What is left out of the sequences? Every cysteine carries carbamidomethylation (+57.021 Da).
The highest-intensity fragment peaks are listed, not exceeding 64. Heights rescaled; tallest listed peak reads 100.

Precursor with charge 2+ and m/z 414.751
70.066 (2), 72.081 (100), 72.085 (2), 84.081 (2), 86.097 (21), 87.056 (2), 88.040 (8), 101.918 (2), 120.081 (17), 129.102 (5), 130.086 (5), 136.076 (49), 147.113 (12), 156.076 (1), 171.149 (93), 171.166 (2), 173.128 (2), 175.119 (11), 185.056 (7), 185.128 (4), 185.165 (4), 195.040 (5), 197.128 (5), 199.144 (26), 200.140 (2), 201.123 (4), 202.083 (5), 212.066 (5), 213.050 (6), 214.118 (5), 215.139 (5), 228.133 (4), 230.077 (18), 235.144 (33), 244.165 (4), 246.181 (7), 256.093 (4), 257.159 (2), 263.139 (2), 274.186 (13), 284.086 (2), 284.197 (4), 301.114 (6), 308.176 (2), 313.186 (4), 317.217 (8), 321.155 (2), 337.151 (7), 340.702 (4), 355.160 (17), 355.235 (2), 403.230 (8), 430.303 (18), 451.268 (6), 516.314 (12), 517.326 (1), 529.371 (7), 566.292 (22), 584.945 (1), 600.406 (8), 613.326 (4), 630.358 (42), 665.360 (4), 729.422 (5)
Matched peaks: {"y1 +R": 175.119, "y2 +V": 274.186, "y3 +E": 403.230, "y4 +L": 516.314, "y5 +N": 630.358, "y6 +V": 729.422, "b2 +VV": 199.144, "b3 +N": 313.186, "y2-NH3": 257.159, "y5-NH3": 613.326, "a2": 171.149, "NL-CO internal": 200.140, "VN internal": 214.118, "NL internal": 228.133, "imm. V": 72.081, "imm. L/I": 86.097, "imm. N": 87.056}
Peptide candidates:
* VVNLEVR, 99%
Molecular formula: C36H65N11O11 | Intensity explained: 51% | Bond coverage: 6 of 6 | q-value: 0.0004 | Organism: Psylliodes chrysocephalus | Measured neutral mass: 827.487 Da

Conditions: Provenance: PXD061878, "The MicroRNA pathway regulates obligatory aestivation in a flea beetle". Sample: Psylliodes chrysocephalus. Conditions of this sample: material: whole body, adult females (pool of 4). Protease used: trypsin. Data were collected with HCD fragmentation on Q Exactive.